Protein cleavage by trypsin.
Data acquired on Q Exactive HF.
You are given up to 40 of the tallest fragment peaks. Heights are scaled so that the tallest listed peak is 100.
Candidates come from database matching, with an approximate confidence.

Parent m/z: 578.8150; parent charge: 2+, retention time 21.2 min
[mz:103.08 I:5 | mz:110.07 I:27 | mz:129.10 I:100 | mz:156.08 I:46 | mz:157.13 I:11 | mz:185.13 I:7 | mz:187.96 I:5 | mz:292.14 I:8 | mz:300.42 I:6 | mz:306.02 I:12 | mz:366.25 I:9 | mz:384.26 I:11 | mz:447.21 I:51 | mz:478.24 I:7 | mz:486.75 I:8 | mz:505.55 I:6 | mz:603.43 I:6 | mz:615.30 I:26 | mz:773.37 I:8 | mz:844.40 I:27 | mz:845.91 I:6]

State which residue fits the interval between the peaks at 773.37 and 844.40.
Here the gap is 71.03, a match for alanine (A) with its residue mass of 71.04.

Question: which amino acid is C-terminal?
H, that is, histidine.

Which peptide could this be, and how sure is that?
1) ALKASAPAPGHH, probability 99%

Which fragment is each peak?
156.08: y1 +H
447.21: y4 +PGH
615.30: y6 +PA
773.37: y8 +SA
844.40: y9 +A
486.75: y10++ +K
185.13: b2 +AL
384.26: b4 +KA
478.24: y10-NH3++
366.25: b4-H2O
157.13: a2
292.14: PGH internal
110.07: H immonium

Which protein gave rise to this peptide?
ATP synthase F(0) complex subunit j, mitochondrial (ATP5MJ, P56378), residues 47 to 58.

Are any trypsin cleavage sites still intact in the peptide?
No cut occurred after K3, so the count is 1.

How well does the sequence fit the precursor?
Error +0.5 ppm vs. calculated m/z 578.8147.